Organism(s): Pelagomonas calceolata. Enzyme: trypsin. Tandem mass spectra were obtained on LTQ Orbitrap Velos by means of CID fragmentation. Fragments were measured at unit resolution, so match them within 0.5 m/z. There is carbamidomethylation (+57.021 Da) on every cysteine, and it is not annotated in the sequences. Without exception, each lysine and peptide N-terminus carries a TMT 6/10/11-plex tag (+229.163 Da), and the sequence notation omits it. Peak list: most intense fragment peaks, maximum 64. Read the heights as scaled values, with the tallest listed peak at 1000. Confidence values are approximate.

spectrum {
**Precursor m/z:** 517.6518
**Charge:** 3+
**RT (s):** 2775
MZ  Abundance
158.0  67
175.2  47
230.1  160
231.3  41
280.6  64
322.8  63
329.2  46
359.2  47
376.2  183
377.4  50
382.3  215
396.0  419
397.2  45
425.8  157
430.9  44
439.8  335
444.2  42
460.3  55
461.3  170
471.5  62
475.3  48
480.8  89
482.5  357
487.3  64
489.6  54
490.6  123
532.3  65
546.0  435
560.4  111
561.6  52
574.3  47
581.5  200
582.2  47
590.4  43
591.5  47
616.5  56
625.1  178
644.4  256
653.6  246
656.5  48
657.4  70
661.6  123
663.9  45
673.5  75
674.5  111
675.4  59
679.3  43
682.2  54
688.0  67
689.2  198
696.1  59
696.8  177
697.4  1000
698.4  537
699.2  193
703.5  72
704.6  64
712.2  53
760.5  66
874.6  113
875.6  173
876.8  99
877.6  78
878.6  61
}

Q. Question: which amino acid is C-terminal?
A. R, arginine.

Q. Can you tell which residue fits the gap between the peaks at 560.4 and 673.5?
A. Peak-to-peak difference 113.1; matches leucine or isoleucine (L/I), residue mass 113.1.

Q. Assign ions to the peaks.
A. y1 +R 175.2, y5 461.3, y6 +V 560.4, y6^2 280.6, y7 +L 673.5, y8 +S 760.5, y10^2 +GF 482.5, b2 +KG 644.4, b4^2 +FS 439.8, b6^2 +LV 546.0, b7^2 +A 581.5, b8^2 +S 625.1, b9^2 +G 653.6, b10^2 +A 689.2

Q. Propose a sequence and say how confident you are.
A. KGFSLVASGAR (prob. 99%)

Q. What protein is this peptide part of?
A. Uncharacterized protein (PECAL_2P29480, A0A8J2WIE4), residues 204 to 214.

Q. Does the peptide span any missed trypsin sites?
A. Number missed: 1, directly after K1.